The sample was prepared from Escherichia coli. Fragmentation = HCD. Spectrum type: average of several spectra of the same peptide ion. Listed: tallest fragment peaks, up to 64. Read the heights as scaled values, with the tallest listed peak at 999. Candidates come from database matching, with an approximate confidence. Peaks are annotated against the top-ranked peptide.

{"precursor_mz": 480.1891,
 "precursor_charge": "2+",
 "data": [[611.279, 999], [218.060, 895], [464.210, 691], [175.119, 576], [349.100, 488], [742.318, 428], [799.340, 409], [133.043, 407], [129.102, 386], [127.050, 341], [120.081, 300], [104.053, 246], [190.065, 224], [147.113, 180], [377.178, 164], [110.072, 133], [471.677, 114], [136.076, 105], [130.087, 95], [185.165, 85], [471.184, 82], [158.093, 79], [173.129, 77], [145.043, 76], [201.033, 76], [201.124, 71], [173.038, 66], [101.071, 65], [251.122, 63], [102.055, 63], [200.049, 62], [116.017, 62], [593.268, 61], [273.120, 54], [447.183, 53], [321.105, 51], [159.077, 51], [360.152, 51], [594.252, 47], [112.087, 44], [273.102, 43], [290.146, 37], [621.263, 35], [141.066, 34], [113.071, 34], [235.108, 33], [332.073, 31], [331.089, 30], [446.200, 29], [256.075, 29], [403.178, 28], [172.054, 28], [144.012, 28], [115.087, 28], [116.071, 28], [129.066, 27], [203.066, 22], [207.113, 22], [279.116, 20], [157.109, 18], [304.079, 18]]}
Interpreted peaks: M immonium 104.053, R-NH3 immonium 112.087, F immonium 120.081, a1 133.043, y1-H2O 157.109, y1-NH3 158.093, y1 175.119, a2 190.065, b2-H2O 200.049, int. SD 203.066, int. FS-CO 207.113, b2 218.060, int. FS 235.108, int. MF-CO 251.122, y2-NH3 273.120, int. MF 279.116, y2 290.146, a3 321.105, b3-H2O 331.089, b3 349.100, y3-NH3 360.152, y3 377.178, y4-H2O 446.200, y4-NH3 447.183, y4 464.210, p-H2O^2 471.184, p-NH3^2 471.677, y5-H2O 593.268, y5-NH3 594.252, y5 611.279, y6 742.318, y7 799.340
Putative IDs:
#1 C[+57.0215]GMFSSDR, near certain
Molecular formula: C37H58N12O14S2 | Explained intensity: 75% | Bond coverage: 7 of 7 | Protein: Maltodextrin phosphorylase (malP, P00490) | Protein positions: 776-783